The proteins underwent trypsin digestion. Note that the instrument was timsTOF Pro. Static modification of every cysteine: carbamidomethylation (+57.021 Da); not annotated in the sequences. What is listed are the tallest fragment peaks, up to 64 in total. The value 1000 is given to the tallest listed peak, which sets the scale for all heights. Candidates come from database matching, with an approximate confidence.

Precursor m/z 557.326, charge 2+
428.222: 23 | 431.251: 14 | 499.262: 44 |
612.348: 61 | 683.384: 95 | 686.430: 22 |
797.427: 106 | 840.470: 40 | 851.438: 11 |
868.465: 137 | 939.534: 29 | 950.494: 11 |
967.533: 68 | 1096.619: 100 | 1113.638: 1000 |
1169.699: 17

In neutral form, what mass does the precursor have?
1112.637 Da, from (m/z − 1.00728) × 2.

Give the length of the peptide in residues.
Its length is 11 residues.

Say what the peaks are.
428.222 b(4) | 499.262 b(5) | 612.348 b(6) | 683.384 b(7) | 797.427 b(8) | 840.470 a(9) | 851.438 b(9)-NH3 | 868.465 b(9) | 939.534 y(10)-H2O | 967.533 b(10) | 1113.638 p

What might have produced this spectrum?
RGVDALANAVK, probability 0.99

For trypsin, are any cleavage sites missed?
n = 1; after R1.

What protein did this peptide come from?
Chaperonin GroEL (groEL, A5FIV1), residues 17 to 27.

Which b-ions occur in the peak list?
b4, b5, b6, b7, b8, b9 and b10.